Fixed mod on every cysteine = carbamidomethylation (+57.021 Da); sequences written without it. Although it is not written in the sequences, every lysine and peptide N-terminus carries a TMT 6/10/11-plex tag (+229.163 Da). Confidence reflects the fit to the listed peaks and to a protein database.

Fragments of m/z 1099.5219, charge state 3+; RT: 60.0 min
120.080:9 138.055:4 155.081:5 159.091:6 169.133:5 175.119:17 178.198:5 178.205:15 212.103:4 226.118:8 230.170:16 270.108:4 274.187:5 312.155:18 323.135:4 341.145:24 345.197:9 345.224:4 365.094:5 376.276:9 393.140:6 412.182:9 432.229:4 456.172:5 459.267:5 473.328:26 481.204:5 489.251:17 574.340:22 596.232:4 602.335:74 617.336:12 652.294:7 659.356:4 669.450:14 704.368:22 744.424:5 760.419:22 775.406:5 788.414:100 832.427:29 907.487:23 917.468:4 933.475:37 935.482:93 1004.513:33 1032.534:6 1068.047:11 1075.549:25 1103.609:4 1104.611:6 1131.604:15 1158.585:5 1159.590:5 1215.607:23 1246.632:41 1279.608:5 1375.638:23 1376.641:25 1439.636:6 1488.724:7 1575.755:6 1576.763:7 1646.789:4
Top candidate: DSGLWFPVDPGADASLCGM[Oxidation]AATGASGTNAVR
Match probability: 0.99
Runners-up: -
Mass error: -0.1 ppm
Share of listed intensity explained: 86%
Bond coverage: 22 of 30
Species: Mus musculus
Explained peaks: b5 (788.414); b6 (935.482); b4 (602.335); b9 (1246.632); y10 (933.475); y11 (1004.513); y9 (832.427); y12 (1075.549); y15-CH4SO M+1 (1376.641); int DPGA (341.145); y14-CH4SO (1215.607); y15-CH4SO (1375.638); a6 (907.487); a4 (574.340); a5 (760.419); y7 (704.368); int PVD (312.155); y1 (175.119); b3 (489.251); tag ion (230.170); b8 (1131.604); y6 (617.336); int PGADA (412.182); b1 (345.197); imm F (120.080); int PGA (226.118); y17-CH4SO M+1 (1576.763); y16-CH4SO (1488.724); imm W (159.091); y17-CH4SO (1575.755); b7 (1032.534); y15 (1439.636); int CGM[Oxidation] (365.094); y8 (775.406); y4 (459.267); y13-CH4SO M+1 (1159.590); y14 (1279.608); int PG (155.081); y2 (274.187); y13-CH4SO (1158.585); y18-CH4SO (1646.789); a8 (1103.609); b2 (432.229); y3 (345.224); int DPG (270.108); b6-H2O (917.468)

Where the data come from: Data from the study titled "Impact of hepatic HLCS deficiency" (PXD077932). Source organism: Mus musculus. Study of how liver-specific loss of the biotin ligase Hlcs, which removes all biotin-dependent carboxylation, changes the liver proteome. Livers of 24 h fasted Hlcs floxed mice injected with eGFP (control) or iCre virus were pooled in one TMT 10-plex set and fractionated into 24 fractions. Conditions of this sample: run type: fraction series; material: liver; genotype: Hlcs floxed; time: 24 h fasted; tmt mix: eGFP-injected control and iCre-injected Hlcs liver knockout; fraction: 2. The enzyme used for digestion was trypsin. Peptides were fragmented with HCD and the spectra were recorded on Orbitrap Fusion Lumos.